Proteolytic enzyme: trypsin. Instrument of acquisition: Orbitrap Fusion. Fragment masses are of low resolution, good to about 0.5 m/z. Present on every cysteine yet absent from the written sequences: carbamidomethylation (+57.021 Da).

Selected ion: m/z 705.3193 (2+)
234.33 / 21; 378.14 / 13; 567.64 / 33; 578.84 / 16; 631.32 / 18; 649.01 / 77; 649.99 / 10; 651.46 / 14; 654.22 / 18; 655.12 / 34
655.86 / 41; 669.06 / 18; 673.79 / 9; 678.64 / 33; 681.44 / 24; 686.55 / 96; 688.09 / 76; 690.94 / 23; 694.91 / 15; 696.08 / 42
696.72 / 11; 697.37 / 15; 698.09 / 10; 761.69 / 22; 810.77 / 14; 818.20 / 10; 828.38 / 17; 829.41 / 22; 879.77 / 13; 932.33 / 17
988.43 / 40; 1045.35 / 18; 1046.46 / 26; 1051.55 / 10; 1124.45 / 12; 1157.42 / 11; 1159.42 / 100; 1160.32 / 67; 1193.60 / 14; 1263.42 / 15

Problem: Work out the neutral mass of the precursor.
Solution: Take the m/z, subtract 1.00728, multiply what remains by 2, and you get 1408.624 Da.

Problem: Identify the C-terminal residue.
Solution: The residue is lysine (K).

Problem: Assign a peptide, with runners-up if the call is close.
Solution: {"LHNGCSYTVCAK": "99%"}

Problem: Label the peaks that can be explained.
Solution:
- 378.14: y3+
- 649.01: y11++
- 669.06: b6+
- 696.08: p-H2O++
- 828.38: y7+
- 988.43: y8+
- 1045.35: y9+
- 1159.42: y10+
- 1160.32: y10+ iso1
- 1263.42: b11+

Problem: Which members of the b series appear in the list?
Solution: b6 and b11.

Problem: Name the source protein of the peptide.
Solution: Pathogenesis-related protein 5 (KP509_28G024100, A0A8T2RBM9), residues 35 to 46 (other genes whose proteins hold it: 2).

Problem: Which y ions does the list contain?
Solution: y3, y7, y8, y9, y10 and y11.